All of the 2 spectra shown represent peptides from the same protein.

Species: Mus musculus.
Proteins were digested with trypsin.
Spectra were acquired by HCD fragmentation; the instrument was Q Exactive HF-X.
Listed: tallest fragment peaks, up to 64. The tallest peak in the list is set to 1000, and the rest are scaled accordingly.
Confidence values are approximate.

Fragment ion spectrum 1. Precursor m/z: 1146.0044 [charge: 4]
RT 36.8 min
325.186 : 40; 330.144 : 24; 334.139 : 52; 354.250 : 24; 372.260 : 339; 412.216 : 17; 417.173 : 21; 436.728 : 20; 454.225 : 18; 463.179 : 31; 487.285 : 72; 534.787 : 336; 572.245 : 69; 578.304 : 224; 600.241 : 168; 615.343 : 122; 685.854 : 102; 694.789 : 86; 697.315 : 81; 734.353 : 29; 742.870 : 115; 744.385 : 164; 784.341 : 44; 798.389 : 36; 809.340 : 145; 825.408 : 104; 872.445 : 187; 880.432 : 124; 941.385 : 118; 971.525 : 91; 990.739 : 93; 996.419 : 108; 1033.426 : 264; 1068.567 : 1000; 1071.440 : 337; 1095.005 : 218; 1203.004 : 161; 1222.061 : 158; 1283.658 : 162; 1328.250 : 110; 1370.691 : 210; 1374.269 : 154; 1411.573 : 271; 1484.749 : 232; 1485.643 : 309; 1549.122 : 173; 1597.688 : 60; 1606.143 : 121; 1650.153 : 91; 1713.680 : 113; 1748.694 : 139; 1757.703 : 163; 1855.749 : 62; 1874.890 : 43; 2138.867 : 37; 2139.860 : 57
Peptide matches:
- GEFEHSETREGETQSGTFEHESQSDFQNSQSPVQEQDKPK | 98%
Interpreted peaks: [(372.26, "y3"), (487.29, "y4"), (615.34, "y5"), (744.39, "y6"), (872.45, "y7"), (436.73, "y7^2"), (971.53, "y8"), (1068.57, "y9"), (534.79, "y9^2"), (578.30, "y10^2"), (1283.66, "y11"), (1370.69, "y12"), (685.85, "y12^2"), (1484.75, "y13"), (742.87, "y13^2"), (880.43, "y15^2"), (1874.89, "y16"), (1222.06, "y21^2"), (334.14, "b3"), (463.18, "b4"), (600.24, "b5"), (694.79, "b12^2"), (809.34, "b14^2"), (2138.87, "b19"), (1203.00, "b21^2"), (1411.57, "b25^2"), (941.39, "b25^3"), (1549.12, "b27^2"), (1606.14, "b28^2"), (354.25, "y3-H2O"), (734.35, "y13-NH3^2"), (798.39, "y14-NH3^2"), (996.42, "b18-H2O^2"), (1748.69, "b31-NH3^2"), (572.25, "a5"), (325.19, "int. PVQ"), (412.22, "int. QSPV"), (417.17, "int. NSQS"), (697.32, "int. PVQEQD"), (2139.86, "b19 isotope")]

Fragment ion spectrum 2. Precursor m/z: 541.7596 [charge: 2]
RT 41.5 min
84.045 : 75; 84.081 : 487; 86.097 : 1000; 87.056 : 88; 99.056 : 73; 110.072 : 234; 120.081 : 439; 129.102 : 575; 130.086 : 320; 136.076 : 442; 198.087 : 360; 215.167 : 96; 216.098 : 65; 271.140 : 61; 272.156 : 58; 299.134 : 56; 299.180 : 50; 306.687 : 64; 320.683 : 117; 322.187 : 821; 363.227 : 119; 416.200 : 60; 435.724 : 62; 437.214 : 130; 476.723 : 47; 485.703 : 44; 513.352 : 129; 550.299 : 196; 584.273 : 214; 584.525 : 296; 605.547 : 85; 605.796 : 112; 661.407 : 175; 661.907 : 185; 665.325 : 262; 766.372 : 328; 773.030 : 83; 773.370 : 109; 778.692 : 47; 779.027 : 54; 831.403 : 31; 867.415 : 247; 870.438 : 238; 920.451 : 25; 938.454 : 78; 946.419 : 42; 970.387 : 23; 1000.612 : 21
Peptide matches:
- GSATTDLDFR | 99%
Interpreted peaks: [(322.19, "y2"), (437.21, "y3"), (550.30, "y4"), (665.33, "y5"), (766.37, "y6"), (867.42, "y7"), (938.45, "y8"), (216.10, "b3"), (920.45, "y8-H2O"), (198.09, "b3-H2O"), (299.13, "b4-H2O"), (86.10, "imm(L/I)"), (120.08, "imm(F)")]

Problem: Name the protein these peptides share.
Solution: RNA binding motif protein 6 (Rbm6, S4R1W5).

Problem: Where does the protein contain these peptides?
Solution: GSATTDLDFR (239-248), GEFEHSETREGETQSGTFEHESQSDFQNSQSPVQEQDKPK (332-371).

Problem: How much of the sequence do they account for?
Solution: They account for 50 of the protein's 1118 residues (4%).